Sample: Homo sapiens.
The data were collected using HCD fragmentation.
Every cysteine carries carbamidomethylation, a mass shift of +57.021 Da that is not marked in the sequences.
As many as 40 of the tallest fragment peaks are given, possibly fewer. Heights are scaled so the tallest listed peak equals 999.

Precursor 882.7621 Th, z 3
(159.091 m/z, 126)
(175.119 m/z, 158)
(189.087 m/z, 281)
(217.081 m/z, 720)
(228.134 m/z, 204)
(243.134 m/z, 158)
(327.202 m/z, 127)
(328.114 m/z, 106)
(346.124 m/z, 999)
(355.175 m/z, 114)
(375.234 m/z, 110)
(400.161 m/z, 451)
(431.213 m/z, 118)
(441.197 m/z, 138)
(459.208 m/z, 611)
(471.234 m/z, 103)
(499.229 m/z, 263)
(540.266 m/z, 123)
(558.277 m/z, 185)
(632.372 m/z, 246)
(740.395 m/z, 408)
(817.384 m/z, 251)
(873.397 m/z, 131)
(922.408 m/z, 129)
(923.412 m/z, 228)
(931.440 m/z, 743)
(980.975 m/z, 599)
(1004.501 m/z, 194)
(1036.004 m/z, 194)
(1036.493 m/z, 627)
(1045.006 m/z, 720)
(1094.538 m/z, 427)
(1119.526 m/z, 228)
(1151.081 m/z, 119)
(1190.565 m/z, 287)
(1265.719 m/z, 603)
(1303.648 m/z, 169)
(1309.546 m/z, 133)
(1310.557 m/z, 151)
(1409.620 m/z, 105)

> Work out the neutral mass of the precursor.
It comes to 2645.264 Da, via (m/z − 1.00728) × 3.

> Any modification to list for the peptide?
The answer is no.

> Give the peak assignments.
175.12 is y1; 375.23 is y3; 632.37 is y5; 1004.50 is y8; 1119.53 is y9; 1190.57 is y10; 1303.65 is y11; 817.38 is y14(2+); 931.44 is y16(2+); 980.98 is y17(2+); 1045.01 is y18(2+); 1094.54 is y19(2+); 1151.08 is y20(2+); 217.08 is b2; 346.12 is b3; 459.21 is b4; 558.28 is b5; 873.40 is y15-NH3(2+); 1036.00 is y18-H2O(2+); 1036.49 is y18-NH3(2+); 328.11 is b3-H2O; 441.20 is b4-H2O; 540.27 is b5-H2O; 189.09 is a2; 431.21 is a4; 228.13 is int. VQ; 243.13 is int. EL; 327.20 is int. VQV

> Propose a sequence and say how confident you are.
SEELVQVVENSELADEQDKETVR - near certain